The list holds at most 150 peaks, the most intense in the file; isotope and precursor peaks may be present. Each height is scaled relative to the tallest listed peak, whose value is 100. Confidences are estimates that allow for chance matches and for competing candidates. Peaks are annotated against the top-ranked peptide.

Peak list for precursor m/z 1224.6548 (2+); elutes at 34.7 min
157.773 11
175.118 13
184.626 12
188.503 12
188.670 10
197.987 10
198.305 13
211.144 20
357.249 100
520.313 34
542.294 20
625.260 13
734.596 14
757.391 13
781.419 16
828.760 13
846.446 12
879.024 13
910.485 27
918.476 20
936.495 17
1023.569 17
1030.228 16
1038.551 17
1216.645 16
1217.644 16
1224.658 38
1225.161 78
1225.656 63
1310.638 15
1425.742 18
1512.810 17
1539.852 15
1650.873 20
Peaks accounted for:
* 357.249 = y3 +PLK
* 520.313 = y4 +Y
* 910.485 = y8
* 1023.569 = y9 +L
* 1512.810 = y13
* 542.294 = b5
* 936.495 = b8 +KEH
* 1425.742 = b12
* 781.419 = b7-H2O
* 918.476 = b8-H2O
* 1224.658 = p++
* 211.144 = internal PL
* 1225.161 = p++ iso1
* 1225.656 = p++ iso2
Peptide matches: {"KENAVKEHINYVLSTTTYPLK": "90%"}
Elemental formula: C111H178N28O34 | Matched intensity: 64% | Backbone bonds with an ion: 6 of 20 | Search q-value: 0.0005 | Protein match: histidine kinase (Fjoh_0937, A5FLF8) | Residues: 35-55 | Protein's organism: Flavobacterium johnsoniae | Observed mass: 2447.295 Da | Residues the ladder does not order: K1-V5, K6-H8, I9-V12, S14-T17, P19-K21

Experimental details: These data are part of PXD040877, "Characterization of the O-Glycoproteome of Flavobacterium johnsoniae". Sample organism: Flavobacterium johnsoniae UW101. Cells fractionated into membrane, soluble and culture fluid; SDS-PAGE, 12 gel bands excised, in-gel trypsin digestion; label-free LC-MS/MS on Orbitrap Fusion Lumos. Experimental condition: strain: UW101; extract: SDS-PAGE gel bands, trypsin digest. Protease used: trypsin. Spectra were acquired on Orbitrap Fusion Lumos.